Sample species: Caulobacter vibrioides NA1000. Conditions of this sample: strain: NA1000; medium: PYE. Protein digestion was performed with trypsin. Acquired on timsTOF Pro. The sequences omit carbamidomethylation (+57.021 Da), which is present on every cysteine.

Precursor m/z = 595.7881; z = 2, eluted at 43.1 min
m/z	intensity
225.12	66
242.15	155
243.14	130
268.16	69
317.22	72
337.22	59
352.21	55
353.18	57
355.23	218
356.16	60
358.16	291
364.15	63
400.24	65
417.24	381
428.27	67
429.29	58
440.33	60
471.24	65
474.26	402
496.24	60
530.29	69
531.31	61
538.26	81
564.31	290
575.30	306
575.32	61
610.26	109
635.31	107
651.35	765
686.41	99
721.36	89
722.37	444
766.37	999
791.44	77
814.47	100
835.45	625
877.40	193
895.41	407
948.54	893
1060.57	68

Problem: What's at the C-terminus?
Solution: Arginine (R)

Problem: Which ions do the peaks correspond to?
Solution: 268.16 -> a3, 358.16 -> internal-LED, 364.15 -> internal-SFE, 417.24 -> y3, 496.24 -> y8-17^2, 564.31 -> y4, 651.35 -> y5, 766.37 -> y6, 877.40 -> y7-18, 895.41 -> y7

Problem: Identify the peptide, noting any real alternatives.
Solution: [Gln->pyro-Glu]-QALEDSFEIR
Estimated confidence: 0.99
Also possible: none in contention
Probably co-isolated: LQLLFTPTEK [z=2] - 242.15 -> b2, 474.26 -> y4, 575.30 -> y5, 722.37 -> y6, 835.45 -> y7, 948.54 -> y8